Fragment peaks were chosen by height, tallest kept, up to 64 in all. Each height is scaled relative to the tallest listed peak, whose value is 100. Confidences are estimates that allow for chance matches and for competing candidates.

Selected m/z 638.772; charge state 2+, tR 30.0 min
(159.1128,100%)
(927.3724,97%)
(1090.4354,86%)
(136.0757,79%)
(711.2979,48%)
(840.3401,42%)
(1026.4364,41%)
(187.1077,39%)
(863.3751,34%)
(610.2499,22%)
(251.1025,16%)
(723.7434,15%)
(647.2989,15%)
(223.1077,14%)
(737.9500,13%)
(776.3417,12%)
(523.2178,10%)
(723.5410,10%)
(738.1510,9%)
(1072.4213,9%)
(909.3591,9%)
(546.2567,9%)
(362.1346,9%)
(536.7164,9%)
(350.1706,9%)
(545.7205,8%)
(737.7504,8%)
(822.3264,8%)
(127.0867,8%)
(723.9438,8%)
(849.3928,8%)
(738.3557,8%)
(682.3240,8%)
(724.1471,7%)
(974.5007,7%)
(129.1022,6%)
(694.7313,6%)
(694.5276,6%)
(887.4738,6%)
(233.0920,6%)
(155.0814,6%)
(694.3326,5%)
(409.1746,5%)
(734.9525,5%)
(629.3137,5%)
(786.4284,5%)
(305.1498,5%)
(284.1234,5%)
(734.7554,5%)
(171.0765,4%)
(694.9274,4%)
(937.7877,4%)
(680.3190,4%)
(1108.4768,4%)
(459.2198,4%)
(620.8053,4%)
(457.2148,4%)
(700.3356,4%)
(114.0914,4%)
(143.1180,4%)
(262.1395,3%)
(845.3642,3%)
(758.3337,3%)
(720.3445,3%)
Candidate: SVYSETSNM[Oxidation]DK
Confidence: confident, 99%
Elemental formula: C51H81N13O23S
Intensity explained: 76%
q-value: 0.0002
Protein: Gamma-secretase-activating protein (GSAP, A4D1B5)
Taxon: Homo sapiens
Order not shown by the fragments: S1-V2, D10-K11
Identified fragments:
(159.1128,100%) a2
(927.3724,97%) y8
(1090.4354,86%) y9
(136.0757,79%) imm. Y
(711.2979,48%) y6
(840.3401,42%) y7
(1026.4364,41%) y9-CH4SO
(187.1077,39%) b2
(863.3751,34%) y8-CH4SO
(610.2499,22%) y5
(251.1025,16%) int. YS
(723.7434,15%) n/a
(647.2989,15%) y6-CH4SO
(223.1077,14%) int. YS-CO
(737.9500,13%) n/a
(776.3417,12%) y7-CH4SO
(523.2178,10%) y4
(723.5410,10%) n/a
(738.1510,9%) n/a
(1072.4213,9%) y9-H2O
(909.3591,9%) y8-H2O
(546.2567,9%) n/a
(362.1346,9%) n/a
(536.7164,9%) y9-H2O(2+)
(350.1706,9%) b3
(545.7205,8%) y9(2+)
(737.7504,8%) n/a
(822.3264,8%) y7-H2O
(127.0867,8%) n/a
(723.9438,8%) n/a
(849.3928,8%) n/a
(738.3557,8%) n/a
(682.3240,8%) n/a
(724.1471,7%) n/a
(974.5007,7%) n/a
(129.1022,6%) y1-H2O
(694.7313,6%) n/a
(694.5276,6%) n/a
(887.4738,6%) n/a
(233.0920,6%) int. YS-H2O
(155.0814,6%) n/a
(694.3326,5%) n/a
(409.1746,5%) y3
(734.9525,5%) n/a
(629.3137,5%) n/a
(786.4284,5%) n/a
(305.1498,5%) n/a
(284.1234,5%) n/a
(734.7554,5%) n/a
(171.0765,4%) n/a
(694.9274,4%) n/a
(937.7877,4%) n/a
(680.3190,4%) n/a
(1108.4768,4%) n/a
(459.2198,4%) y4-CH4SO
(620.8053,4%) n/a
(457.2148,4%) n/a
(700.3356,4%) n/a
(114.0914,4%) n/a
(143.1180,4%) n/a
(262.1395,3%) y2
(845.3642,3%) n/a
(758.3337,3%) n/a
(720.3445,3%) n/a

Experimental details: The sample was taken from Homo sapiens. Recorded for this sample: extract: HLA-I bound peptides (immunoprecipitation). Undigested sample; no protease applied. Fragmentation was carried out by HCD, with Orbitrap Fusion Lumos as the instrument.